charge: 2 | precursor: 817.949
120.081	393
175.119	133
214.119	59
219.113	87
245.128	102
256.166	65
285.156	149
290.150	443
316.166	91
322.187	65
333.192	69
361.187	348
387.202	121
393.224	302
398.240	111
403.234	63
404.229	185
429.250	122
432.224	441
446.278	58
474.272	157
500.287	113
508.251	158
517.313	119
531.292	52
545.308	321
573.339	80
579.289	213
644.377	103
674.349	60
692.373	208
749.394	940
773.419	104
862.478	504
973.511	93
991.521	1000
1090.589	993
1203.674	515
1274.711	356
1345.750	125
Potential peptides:
1. AAFAALVELGLADAFR: confident
PTMs: none; Molecular formula: C76H119N19O21; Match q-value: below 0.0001; Precursor neutral mass: 1633.883 Da; Residues the ladder does not order: A1-F3
Explained peaks: y1 (175.119); y2 (322.187); y3 (393.224); y4 (508.251); y5 (579.289); y6 (692.373); y7 (749.394); y8 (862.478); y9 (991.521); y10 (1090.589); y11 (1203.674); y12 (1274.711); y13 (1345.750); b3 (290.150); b4 (361.187); b5 (432.224); b6 (545.308); b7 (644.377); b8 (773.419); y9-H2O (973.511); a4 (333.192); a5 (404.229); a6 (517.313); int(AF) (219.113); int(AAL) (256.166); int(FAAL) (403.234); F immonium (120.081)

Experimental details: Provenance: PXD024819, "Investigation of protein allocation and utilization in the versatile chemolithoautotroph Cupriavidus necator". The material is from Cupriavidus necator H16. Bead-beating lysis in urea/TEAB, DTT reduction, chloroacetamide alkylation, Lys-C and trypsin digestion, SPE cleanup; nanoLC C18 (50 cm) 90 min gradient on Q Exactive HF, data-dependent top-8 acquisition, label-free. Conditions of this sample: strain: H16 (DSM 428); genome: GCA_000009285.2; material: whole cells; setting: chemostat steady state; medium: minimal medium, ammonium limitation (fructose carbon source); dilution rate: 0.25 per hour. Proteins were digested with trypsin. Instrument and fragmentation method: Q Exactive HF, HCD.